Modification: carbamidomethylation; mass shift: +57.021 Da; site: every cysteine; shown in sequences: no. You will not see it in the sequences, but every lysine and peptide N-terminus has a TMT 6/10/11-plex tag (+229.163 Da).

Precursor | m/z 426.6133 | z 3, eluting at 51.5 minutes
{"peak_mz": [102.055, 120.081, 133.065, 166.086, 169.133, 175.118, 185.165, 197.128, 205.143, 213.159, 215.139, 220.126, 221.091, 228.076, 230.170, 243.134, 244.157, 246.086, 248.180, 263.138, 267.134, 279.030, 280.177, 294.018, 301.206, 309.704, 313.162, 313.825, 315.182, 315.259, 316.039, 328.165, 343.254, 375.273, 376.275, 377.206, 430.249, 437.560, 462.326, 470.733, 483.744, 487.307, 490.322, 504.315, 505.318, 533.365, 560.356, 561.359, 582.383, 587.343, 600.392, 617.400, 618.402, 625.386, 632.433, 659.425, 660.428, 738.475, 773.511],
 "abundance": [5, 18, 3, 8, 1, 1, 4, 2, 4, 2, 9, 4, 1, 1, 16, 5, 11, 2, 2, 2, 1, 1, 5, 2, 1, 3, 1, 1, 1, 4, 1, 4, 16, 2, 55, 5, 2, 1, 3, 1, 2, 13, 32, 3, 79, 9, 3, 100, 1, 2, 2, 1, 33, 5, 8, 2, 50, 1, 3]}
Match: LFAVLEK
Assignment confidence: firm
Formula: C56[13C]8H106N10[15N]2O14
Calculated monoisotopic mass: 1276.8161 Da
Precursor mass error: +1.6 ppm
Backbone bonds with an ion: 6 of 6
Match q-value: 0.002
Residues the ladder does not order: none
Identified fragments:
376.28: y1+
505.32: y2+
618.40: y3+
309.70: y3++
343.25: b1+
490.32: b2+
561.36: b3+
660.43: b4+
773.51: b5+
487.31: y2-H2O+
244.16: y2-H2O++
600.39: y3-H2O+
315.26: a1+
462.33: a2+
533.37: a3+
632.43: a4+
185.17: VL-CO internal
213.16: VL internal
215.14: LE-CO internal
243.13: LE internal
102.06: E immonium
120.08: F immonium
230.17: tag ion

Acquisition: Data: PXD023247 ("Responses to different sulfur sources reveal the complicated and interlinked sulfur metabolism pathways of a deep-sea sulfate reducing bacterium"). Sampled organism(s): Oceanidesulfovibrio marinus. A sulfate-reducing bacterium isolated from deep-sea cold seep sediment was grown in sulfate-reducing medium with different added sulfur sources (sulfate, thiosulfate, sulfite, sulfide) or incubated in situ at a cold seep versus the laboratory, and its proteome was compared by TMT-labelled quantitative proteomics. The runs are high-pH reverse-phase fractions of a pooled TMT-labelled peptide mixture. Conditions of this sample: run type: fraction series; strain: CS1; material: cells. The protease here was trypsin. Acquisition details: instrument Q Exactive Plus, fragmentation HCD.